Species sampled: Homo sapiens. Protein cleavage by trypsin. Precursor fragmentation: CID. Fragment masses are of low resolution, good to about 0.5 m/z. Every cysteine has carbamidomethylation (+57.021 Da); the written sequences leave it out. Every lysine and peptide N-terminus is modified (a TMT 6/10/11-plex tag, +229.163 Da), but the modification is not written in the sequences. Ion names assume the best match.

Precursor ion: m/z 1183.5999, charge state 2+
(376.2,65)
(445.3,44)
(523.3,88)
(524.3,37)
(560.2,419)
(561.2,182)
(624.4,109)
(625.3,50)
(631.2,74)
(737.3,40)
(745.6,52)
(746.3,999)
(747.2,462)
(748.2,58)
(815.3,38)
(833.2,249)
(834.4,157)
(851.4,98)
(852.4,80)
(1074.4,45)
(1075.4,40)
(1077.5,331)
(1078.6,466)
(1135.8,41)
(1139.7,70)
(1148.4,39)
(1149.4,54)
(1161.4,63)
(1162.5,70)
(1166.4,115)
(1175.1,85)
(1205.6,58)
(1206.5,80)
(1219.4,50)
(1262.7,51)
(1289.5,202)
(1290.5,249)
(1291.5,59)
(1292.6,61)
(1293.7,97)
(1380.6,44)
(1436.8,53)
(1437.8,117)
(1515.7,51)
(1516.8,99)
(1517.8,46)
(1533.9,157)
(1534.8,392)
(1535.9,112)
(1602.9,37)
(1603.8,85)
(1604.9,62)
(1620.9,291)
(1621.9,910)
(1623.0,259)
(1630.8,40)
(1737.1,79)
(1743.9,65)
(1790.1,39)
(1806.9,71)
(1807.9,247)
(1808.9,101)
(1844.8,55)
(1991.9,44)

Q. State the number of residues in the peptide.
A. The peptide is 19 residues long.

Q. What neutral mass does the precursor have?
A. Multiplying (m/z − 1.00728) by 2 gives a neutral mass of 2365.185 Da.

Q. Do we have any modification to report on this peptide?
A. Nope.

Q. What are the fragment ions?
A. [(376.2, "y1 +K"), (523.3, "y2 +F"), (624.4, "y3 +T"), (737.3, "y4 +L"), (851.4, "y5 +N"), (1077.5, "y7 +PE"), (1205.6, "y9 +GA"), (1292.6, "y10 +S"), (1436.8, "y12 +GS"), (1533.9, "y13 +P"), (1620.9, "y14 +S"), (1806.9, "y16 +AD"), (445.3, "b2 +SQ"), (560.2, "b3 +D"), (631.2, "b4 +A"), (746.3, "b5 +D"), (833.2, "b6 +S"), (1074.4, "b9 +PGS"), (1161.4, "b10 +S"), (1289.5, "b12 +GA"), (1516.8, "y13-NH3"), (1602.9, "y14-H2O"), (1603.8, "y14-NH3"), (815.3, "b6-H2O"), (524.3, "y2 13C"), (561.2, "b3 13C"), (625.3, "y3 13C"), (747.2, "b5 13C"), (1517.8, "y13-NH3 13C"), (1604.9, "y14-NH3 13C")]

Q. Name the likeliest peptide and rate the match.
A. SQDADSPGSSGAPENLTFK 99%

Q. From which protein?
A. Afadin (AFDN, P55196), residues 1774 to 1792.